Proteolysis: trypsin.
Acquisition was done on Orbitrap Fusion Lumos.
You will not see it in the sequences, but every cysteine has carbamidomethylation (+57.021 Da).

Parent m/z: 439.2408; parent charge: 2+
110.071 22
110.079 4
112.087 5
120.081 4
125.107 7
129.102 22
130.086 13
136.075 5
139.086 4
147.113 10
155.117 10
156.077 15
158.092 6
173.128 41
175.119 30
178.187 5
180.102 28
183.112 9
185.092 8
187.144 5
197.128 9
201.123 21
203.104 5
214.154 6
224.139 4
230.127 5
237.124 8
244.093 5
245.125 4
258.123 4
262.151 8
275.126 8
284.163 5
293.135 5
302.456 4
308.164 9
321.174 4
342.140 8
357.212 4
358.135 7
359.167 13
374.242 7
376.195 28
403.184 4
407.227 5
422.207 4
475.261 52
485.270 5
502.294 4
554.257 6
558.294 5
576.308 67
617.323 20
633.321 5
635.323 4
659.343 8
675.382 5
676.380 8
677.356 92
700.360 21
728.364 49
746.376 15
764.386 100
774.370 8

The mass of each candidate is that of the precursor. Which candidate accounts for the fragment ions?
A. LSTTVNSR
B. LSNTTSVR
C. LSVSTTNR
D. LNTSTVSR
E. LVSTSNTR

Candidate A. b and y ions matched to peaks: 9 for A, 4 for B, 4 for C, 3 for D and 2 for E.

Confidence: near certain, 99%
Interpreted peaks: [(112.087, "immonium R-NH3"), (158.092, "y1-NH3"), (173.128, "a2"), (175.119, "y1"), (183.112, "b2-H2O"), (185.092, "internal TT-H2O"), (201.123, "b2"), (203.104, "internal TT"), (245.125, "y2-NH3"), (262.151, "y2"), (284.163, "b3-H2O"), (359.167, "y3-NH3"), (376.195, "y3"), (475.261, "y4"), (502.294, "b5"), (558.294, "y5-H2O"), (576.308, "y5"), (659.343, "y6-H2O"), (677.356, "y6"), (746.376, "y7-H2O"), (764.386, "y7")]